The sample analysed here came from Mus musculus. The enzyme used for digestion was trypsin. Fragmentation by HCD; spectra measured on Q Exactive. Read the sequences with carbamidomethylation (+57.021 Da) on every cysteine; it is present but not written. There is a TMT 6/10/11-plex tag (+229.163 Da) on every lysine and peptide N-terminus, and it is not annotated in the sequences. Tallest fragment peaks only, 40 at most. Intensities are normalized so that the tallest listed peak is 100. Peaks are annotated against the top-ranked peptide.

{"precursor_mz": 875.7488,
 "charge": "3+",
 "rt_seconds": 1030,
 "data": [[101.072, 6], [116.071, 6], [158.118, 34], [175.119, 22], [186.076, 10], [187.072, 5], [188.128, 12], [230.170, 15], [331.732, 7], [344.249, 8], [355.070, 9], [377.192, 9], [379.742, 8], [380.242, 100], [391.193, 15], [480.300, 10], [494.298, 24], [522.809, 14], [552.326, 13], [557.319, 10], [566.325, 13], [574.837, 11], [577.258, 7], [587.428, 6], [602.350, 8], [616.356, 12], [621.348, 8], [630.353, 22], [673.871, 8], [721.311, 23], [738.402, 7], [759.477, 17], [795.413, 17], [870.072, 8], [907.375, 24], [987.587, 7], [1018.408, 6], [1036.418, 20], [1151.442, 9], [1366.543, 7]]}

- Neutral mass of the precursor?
  Mass (neutral) 2624.225 Da, computed as (m/z − 1.00728) × 3.

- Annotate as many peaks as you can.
  y1: 175.119
y3: 391.193
y5: 577.258
y7: 721.311
y9: 907.375
y10: 1036.418
y11: 1151.442
y13: 1366.543
b1: 587.428
b3: 759.477
b3²⁺: 380.242
b5: 987.587
b5²⁺: 494.298
b6²⁺: 522.809
b7²⁺: 566.325
b8²⁺: 630.353
b9²⁺: 673.871
b11²⁺: 795.413
y10-H2O: 1018.408
b7-H2O²⁺: 557.319
b8-H2O²⁺: 621.348
precursor-NH3³⁺: 870.072
internal EG: 187.072
immonium Q: 101.072
whole tag: 230.170

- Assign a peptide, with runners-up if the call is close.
  KGDVEGSQSQDEGEGSGESER
Chance of being right: 99%

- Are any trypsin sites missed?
  It contains 1, located after K1.

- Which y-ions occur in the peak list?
  y1, y3, y5, y7, y9, y10, y11 and y13.

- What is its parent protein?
  Structural maintenance of chromosomes protein 3 (Smc3, Q9CW03), residues 1059 to 1079.

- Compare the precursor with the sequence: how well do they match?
  Using the theoretical m/z of 875.7474, one obtains an error of +1.6 ppm.